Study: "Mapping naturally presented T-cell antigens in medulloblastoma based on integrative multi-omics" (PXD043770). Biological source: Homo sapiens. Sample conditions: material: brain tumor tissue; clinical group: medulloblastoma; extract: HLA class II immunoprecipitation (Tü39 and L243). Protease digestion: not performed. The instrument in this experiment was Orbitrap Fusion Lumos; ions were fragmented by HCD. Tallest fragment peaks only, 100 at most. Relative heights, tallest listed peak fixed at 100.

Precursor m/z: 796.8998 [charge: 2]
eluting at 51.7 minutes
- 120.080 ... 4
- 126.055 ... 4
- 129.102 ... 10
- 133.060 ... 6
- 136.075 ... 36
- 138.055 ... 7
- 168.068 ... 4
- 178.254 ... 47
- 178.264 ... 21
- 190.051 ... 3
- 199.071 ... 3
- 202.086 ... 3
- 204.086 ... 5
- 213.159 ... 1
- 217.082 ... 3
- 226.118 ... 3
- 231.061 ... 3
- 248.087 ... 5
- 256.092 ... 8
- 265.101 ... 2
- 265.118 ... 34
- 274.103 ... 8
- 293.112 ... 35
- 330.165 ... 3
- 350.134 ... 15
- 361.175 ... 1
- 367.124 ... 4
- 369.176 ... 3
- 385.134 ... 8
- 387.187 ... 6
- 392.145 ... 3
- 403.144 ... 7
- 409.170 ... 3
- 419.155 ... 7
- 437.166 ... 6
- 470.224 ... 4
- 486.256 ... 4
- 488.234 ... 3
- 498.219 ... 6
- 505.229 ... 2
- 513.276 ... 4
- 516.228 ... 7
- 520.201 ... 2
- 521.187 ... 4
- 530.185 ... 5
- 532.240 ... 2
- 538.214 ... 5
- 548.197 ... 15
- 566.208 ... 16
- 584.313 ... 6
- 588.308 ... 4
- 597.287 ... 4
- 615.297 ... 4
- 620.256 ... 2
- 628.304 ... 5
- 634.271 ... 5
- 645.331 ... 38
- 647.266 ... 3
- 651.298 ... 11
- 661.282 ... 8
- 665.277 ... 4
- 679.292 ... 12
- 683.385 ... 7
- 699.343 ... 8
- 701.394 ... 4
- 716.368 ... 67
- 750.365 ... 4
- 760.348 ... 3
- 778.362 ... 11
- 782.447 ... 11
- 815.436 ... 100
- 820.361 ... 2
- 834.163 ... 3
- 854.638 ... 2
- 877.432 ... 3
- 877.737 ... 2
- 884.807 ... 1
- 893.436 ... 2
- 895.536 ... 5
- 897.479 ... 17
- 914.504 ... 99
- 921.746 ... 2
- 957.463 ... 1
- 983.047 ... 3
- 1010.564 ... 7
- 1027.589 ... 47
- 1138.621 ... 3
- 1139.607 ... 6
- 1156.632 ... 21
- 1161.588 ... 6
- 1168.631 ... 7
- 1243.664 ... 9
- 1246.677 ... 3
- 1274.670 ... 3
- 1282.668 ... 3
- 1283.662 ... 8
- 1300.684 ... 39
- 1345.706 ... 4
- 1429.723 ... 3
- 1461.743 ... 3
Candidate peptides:
  YEGSEIVVAGRIADN: 0.99
PTMs: none
Chemical formula: C68H109N19O25
Calculated monoisotopic mass: 1591.7842 Da
Precursor error: +0.5 ppm
Backbone bonds with an ion: 14 of 14
Protein match: Inter-alpha-trypsin inhibitor heavy chain H1 (ITIH1, P19827)
Residues: 504-518
Precursor neutral mass: 1591.785 Da
Residues whose order the peaks leave open: none
What each peak is: y_1 = 133.060, y_2 = 248.087, y_5 = 588.308, y_6 = 645.331, y_7 = 716.368, y_8 = 815.436, y_9 = 914.504, y_10 = 1027.589, y_11 = 1156.632, y_12 = 1243.664, y_13 = 1300.684, y_14 = 1429.723, b_2 = 293.112, b_3 = 350.134, b_4 = 437.166, b_5 = 566.208, b_6 = 679.292, b_7 = 778.362, b_8 = 877.432, b_11 = 1161.588, b_12 = 1274.670, b_13 = 1345.706, y_2-NH3 = 231.061, y_6-NH3 = 628.304, y_7-NH3 = 699.343, y_9-NH3 = 897.479, y_10-NH3 = 1010.564, y_11-H2O = 1138.621, y_11-NH3 = 1139.607, y_13-H2O = 1282.668, y_13-NH3 = 1283.662, b_4-H2O = 419.155, b_5-H2O = 548.197, b_6-H2O = 661.282, b_7-H2O = 760.348, a_2 = 265.118, a_4 = 409.170, a_5 = 538.214, a_6 = 651.298, a_7 = 750.365, a_12 = 1246.677, int(SE-H2O) = 199.071, int(IV) = 213.159, int(SE) = 217.082, int(EGS-H2O) = 256.092, int(EGS) = 274.103, int(SEI) = 330.165, int(GSEI) = 387.187, int(EGSE) = 403.144, imm(Y) = 136.075